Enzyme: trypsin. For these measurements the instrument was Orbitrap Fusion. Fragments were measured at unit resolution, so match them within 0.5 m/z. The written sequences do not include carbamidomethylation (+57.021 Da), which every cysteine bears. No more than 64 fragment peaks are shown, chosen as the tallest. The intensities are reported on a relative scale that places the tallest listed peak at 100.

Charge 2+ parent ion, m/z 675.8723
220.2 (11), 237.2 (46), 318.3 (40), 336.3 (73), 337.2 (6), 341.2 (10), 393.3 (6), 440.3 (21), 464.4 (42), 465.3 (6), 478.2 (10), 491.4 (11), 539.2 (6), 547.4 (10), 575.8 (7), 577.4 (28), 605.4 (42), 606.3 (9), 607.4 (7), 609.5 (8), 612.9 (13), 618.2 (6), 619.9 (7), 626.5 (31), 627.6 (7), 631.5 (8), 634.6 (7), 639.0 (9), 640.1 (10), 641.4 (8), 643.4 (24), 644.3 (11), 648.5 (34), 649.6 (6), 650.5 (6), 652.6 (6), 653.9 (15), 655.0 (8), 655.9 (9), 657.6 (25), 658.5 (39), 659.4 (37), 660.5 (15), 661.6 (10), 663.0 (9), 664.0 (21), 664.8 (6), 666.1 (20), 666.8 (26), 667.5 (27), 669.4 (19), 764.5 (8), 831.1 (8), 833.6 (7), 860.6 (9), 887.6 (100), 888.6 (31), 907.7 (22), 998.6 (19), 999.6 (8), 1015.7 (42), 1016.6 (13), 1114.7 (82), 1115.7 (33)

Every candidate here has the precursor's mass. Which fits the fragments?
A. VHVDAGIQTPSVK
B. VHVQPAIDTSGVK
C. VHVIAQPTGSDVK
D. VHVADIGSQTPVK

Option B, VHVQPAIDTSGVK.

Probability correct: 99%
Peak annotations:
  887.6 y9
  1114.7 y11
  336.3 b3
  237.2 b2
  1015.7 y10
  464.4 b4
  318.3 b3-H2O
  1115.7 y11 isotope
  888.6 y9 isotope
  626.5 y12^2
  666.8 parent-H2O^2
  998.6 y10-NH3
  1016.6 y10 isotope
  220.2 b2-NH3
  491.4 y5
  860.6 b8
  999.6 y10-NH3 isotope
  465.3 b4 isotope